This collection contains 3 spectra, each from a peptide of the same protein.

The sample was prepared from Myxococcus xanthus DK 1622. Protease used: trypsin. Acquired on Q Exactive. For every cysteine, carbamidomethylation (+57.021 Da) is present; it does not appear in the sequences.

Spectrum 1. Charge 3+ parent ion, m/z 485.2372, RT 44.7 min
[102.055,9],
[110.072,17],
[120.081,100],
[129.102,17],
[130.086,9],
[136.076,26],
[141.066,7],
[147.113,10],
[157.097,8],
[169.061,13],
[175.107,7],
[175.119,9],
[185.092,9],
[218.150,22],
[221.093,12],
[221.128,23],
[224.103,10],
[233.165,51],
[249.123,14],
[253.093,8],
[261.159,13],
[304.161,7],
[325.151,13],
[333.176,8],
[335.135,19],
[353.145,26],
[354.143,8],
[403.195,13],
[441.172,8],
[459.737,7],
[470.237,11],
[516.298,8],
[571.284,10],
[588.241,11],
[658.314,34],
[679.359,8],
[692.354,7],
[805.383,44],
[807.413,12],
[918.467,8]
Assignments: a1 (102.055); immonium H (110.072); immonium F (120.081); y1-H2O (129.102); y1-NH3 (130.086); y1 (147.113); b2-H2O (169.061); y2 (218.150); int TF-CO (221.128); int FI-CO (233.165); int TF (249.123); int HD (253.093); int FI (261.159); y3 (333.176); int THD (354.143); y7 2+ (403.195); int STHD (441.172); y8 2+ (459.737); y4 (470.237); y5 (571.284); y6 (658.314); y7 (805.383); y8 (918.467)
Candidate: EGTTFIFSTHDAK
Probability: 99%

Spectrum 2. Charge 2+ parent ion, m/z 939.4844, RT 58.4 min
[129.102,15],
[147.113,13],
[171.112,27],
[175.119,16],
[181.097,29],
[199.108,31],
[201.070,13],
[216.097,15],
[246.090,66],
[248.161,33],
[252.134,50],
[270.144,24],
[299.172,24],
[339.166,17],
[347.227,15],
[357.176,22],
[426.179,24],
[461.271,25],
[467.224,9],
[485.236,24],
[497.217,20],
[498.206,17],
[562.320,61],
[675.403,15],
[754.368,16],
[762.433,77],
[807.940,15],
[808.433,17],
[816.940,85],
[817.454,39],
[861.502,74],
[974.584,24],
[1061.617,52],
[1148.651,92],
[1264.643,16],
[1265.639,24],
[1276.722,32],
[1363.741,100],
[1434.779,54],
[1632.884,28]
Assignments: y1-H2O (129.102); y1 (147.113); int PT-CO (171.112); int PT-H2O (181.097); int PT (199.108); int SQ (216.097); b2 (246.090); y2 (248.161); int PTA-H2O (252.134); int PTA (270.144); y3 (347.227); int PTAS (357.176); b4-H2O (426.179); y4 (461.271); int PTASQ (485.236); b5-H2O (497.217); b5-NH3 (498.206); y5 (562.320); y6 (675.403); y7 (762.433); y16-H2O 2+ (807.940); y16-NH3 2+ (808.433); y16 2+ (816.940); y8 (861.502); y9 (974.584); y10 (1061.617); y11 (1148.651); y13 (1363.741); y14 (1434.779); y16 (1632.884)
Candidate: MNPTASQSSIVSITNVTK
Probability: 99%

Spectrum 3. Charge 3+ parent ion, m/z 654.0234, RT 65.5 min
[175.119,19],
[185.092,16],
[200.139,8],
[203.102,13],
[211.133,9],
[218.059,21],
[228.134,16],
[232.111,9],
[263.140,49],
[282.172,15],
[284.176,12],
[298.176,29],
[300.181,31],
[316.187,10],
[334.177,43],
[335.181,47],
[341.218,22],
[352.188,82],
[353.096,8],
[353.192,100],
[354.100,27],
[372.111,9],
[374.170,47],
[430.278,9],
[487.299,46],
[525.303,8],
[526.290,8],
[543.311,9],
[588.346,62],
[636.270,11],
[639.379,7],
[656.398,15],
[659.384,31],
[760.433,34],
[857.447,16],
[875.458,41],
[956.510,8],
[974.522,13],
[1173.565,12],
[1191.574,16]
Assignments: y1 (175.119); b2-H2O (185.092); int LN-CO (200.139); b2 (203.102); int GC (218.059); int LN (228.134); b3-H2O (298.176); b3 (316.187); int LLN (341.218); y4 (430.278); y5 (487.299); b5-H2O (525.303); b5-NH3 (526.290); b5 (543.311); y6 (588.346); b6-NH3 (639.379); b6 (656.398); y7 (659.384); y8 (760.433); y9-H2O (857.447); y9 (875.458); y10-H2O (956.510); y10 (974.522); y12-H2O (1173.565); y12 (1191.574)
Candidate: TTLLNLIGCVDTATGGVVR
Probability: 99%

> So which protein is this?
ABC transporter, ATP-binding protein (MXAN_2430, Q1D9M3).

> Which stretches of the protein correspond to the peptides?
MNPTASQSSIVSITNVTK (1-18), TTLLNLIGCVDTATGGVVR (54-72), EGTTFIFSTHDAK (201-213).

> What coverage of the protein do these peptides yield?
50 out of 247 residues (20%).